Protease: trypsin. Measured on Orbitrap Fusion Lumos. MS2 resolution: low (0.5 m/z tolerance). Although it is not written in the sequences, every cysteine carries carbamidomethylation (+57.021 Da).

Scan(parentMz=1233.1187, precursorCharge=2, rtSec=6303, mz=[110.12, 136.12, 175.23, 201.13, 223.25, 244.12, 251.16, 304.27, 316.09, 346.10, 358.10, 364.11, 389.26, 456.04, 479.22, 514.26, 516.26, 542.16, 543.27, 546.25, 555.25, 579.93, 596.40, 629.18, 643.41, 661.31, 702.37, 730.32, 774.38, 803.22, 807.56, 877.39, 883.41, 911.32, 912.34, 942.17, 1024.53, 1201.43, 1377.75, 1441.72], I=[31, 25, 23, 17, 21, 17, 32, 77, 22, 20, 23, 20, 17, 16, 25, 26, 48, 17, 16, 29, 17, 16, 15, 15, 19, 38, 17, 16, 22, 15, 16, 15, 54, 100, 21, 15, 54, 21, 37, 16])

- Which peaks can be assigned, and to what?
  [(175.23, "y1 +R"), (304.27, "y2 +E"), (516.26, "y4 +PD"), (730.32, "y6 +LT"), (877.39, "y7 +M(+15.99)"), (1441.72, "y12"), (346.10, "b3 +(-17.03)-QAY"), (546.25, "b5 +AE"), (661.31, "b6 +D"), (774.38, "b7 +L"), (911.32, "b8 +H"), (1024.53, "b9 +L"), (643.41, "b6-H2O"), (389.26, "a4"), (883.41, "a8"), (110.12, "imm(H)"), (136.12, "imm(Y)"), (912.34, "b8 iso1")]

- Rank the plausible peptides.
  (-17.03)-QAYAEDLHLPLLQLM(+15.99)LTPDER
Confidence: firm

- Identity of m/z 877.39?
  m/z 877.39 is identified as y7, representing the last 7 residues (MLTPDER), charge 1+.

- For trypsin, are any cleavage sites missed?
  Zero missed sites.